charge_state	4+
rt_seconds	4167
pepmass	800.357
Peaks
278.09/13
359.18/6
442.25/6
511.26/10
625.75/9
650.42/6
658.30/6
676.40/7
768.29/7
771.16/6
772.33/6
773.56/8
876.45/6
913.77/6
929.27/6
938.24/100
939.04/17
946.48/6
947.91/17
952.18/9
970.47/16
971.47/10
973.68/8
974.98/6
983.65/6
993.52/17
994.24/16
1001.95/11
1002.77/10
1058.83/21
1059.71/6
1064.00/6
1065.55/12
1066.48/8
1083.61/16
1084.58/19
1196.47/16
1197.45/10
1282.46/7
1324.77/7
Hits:
1. N(deam)GGETSEMYLIQPEDSSKPYRVYC(cam)DMK | 85%
2. something unlisted | 15%
Formula: C136H208N34O49S3; Monoisotopic mass: 3197.3992 Da; Backbone bonds with an ion: 7 of 26; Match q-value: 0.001
Matched peaks:
278.09: y2
938.24: y15 2+
625.75: y15 3+
1001.95: y16 2+
1058.83: y17 2+
947.91: y23 3+
359.18: b4
676.40: b7
970.47: b9
1083.61: b10
1324.77: b12
442.25: b5-H2O
658.30: b7-H2O
1065.55: b10-H2O
1196.47: b11 or y19 2+

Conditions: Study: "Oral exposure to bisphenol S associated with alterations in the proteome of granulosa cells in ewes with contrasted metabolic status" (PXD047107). Taxonomy: Ovis aries. Recorded for this sample: strain: Ile-de-France; material: granulosa cells from preovulatory follicles; fraction: gel band 2. The enzyme used for digestion was trypsin. Tandem mass spectra were obtained on LTQ Orbitrap Velos. The fragment scans are low resolution (about ±0.5 m/z).